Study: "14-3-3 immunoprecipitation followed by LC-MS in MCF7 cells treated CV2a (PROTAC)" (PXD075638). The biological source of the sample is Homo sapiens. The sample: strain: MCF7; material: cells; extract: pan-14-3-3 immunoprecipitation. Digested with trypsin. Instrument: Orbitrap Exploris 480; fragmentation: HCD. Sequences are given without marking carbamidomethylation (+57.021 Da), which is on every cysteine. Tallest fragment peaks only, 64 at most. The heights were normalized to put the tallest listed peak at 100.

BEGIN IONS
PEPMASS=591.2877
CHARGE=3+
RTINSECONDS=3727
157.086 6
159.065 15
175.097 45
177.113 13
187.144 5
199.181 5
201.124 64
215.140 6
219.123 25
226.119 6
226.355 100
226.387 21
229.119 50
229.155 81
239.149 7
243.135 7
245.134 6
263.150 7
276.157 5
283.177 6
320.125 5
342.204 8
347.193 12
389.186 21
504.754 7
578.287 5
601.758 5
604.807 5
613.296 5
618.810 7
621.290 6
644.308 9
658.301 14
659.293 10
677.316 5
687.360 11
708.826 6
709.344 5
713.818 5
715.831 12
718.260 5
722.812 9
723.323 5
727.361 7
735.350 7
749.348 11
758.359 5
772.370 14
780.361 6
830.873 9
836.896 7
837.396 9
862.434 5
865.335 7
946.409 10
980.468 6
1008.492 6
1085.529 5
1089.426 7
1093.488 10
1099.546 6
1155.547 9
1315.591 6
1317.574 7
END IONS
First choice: VELLSHFGSEHFCPL (0.99)
Modifications: only the fixed ones; Molecular formula: C81H118N20O23S; Intensity explained: 38%; Cleavages seen: 10 of 14; Observed mass: 1770.841 Da; Specificity: one end was not made by the enzyme; Stretches of unproven order: S5-H6, G8-E10, P14-L15
Explained peaks: 229.155: y2, 201.124: a2, 229.119: b2, 389.186: y3, 772.370: y13(2+), 715.831: y12(2+), 946.409: y8, 659.293: y11(2+), 1093.488: y9, 837.396: y14(2+) 13C, 342.204: b3, 618.810: b11(2+), 836.896: y14(2+), 1317.574: y11, 1099.546: b10